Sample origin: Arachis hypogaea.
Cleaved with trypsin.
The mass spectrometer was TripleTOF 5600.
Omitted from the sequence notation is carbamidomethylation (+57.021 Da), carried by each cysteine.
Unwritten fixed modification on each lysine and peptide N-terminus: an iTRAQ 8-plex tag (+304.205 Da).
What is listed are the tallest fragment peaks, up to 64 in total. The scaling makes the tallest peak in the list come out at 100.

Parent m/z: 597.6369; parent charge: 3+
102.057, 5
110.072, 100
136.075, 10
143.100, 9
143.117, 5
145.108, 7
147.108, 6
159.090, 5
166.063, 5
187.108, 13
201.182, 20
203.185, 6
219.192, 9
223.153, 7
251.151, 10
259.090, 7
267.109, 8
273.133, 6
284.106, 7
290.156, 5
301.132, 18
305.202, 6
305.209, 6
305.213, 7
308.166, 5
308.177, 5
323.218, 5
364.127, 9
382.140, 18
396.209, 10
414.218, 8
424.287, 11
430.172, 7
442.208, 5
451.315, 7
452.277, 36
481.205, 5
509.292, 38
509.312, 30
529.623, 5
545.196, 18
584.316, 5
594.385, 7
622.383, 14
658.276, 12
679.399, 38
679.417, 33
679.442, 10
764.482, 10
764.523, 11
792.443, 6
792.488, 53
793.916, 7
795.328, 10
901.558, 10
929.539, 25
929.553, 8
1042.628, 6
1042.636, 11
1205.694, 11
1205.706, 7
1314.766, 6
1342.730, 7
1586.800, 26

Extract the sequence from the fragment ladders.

Precursor m/z 597.6369, charge 3+, neutral mass 1789.889 Da.

b ions in order from the N-terminus, measured from a proton (1.007):
b1 452.277: +451.270 = F with the terminal +304.21
b2 509.312: +57.035 = G
b3 622.383: +113.071 = L/I
b4 679.399: +57.016 = G
b5 792.488: +113.089 = L/I
b6 929.553: +137.065 = H
b7 1042.636: +113.083 = L/I
b8 1205.694: +163.058 = Y
(MH+ - H2O) less the final b ion: 567.19 = residues not identified by this step

Result: FGLGLHLY{567.19}, incomplete where a mass is shown. L = Leu or Ile.

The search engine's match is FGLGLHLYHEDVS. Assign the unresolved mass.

- HEDVS: calculated 567.229, observed 567.19
Calculated mass 1789.931 Da; observed 1789.889 Da.

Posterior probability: 99%
Peak labels:
| m/z | ion |
|---|---|
| 110.072 | imm H |
| 136.075 | imm Y |
| 187.108 | y(2)-H2O |
| 223.153 | LH-CO internal |
| 251.151 | LH internal |
| 267.109 | HE internal |
| 305.213 | cleaved tag |
| 424.287 | a(1) |
| 430.172 | YHE internal |
| 452.277 | b(1) |
| 481.205 | HEDV internal |
| 509.312 | b(2) |
| 545.196 | YHED internal |
| 594.385 | a(3) |
| 622.383 | b(3) |
| 679.399 | b(4) |
| 792.488 | b(5) |
| 793.916 | b(11) 2+ |
| 901.558 | a(6) |
| 929.553 | b(6) |
| 1042.636 | b(7) |
| 1205.694 | b(8) |
| 1586.800 | b(11) |